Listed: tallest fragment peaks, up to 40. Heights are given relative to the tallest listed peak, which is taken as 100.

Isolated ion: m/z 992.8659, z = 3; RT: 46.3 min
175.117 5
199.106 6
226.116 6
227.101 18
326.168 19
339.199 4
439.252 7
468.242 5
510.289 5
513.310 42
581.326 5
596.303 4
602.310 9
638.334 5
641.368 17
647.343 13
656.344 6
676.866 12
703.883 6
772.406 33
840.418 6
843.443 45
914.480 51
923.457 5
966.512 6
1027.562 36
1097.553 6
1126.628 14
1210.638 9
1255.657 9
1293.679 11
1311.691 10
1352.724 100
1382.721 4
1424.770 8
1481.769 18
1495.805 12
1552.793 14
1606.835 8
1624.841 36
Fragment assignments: {"y1": 175.117, "internal EP-CO": 199.106, "internal PQ": 226.116, "internal EP": 227.101, "internal PEV": 326.168, "internal PQL": 339.199, "internal PEVL": 439.252, "internal PQLE": 468.242, "internal PEVLA": 510.289, "y4": 513.310, "internal PEVLAA": 581.326, "y5": 641.368, "b11-H2O^2": 647.343, "b11^2": 656.344, "y12^2": 676.866, "b12-H2O^2": 703.883, "y6": 772.406, "y7": 843.443, "y8": 914.480, "b8": 966.512, "y9": 1027.562, "b9": 1097.553, "y10": 1126.628, "b10": 1210.638, "b11-H2O": 1293.679, "b11": 1311.691, "y12": 1352.724, "b12": 1424.770, "y13": 1481.769, "b13": 1495.805, "y14": 1552.793, "b14-H2O": 1606.835, "b14": 1624.841}
Proposed peptide: ELKPQLEQMLTLAEPEVLAAMQPLQR
Match probability: 99%
Modifications: none
Elemental formula: C131H222N34O40S2
Monoisotopic mass: 2975.5824 Da
Error: -2.2 ppm
Explained intensity: 93%
Cleavages seen: 15 of 25
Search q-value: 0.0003
Taxon: Arabidopsis thaliana

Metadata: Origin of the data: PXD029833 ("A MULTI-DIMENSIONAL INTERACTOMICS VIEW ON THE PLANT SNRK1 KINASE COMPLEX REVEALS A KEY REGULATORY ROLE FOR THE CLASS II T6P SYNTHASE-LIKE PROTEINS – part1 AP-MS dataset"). The material is from Arabidopsis thaliana. The enzyme used for digestion was trypsin.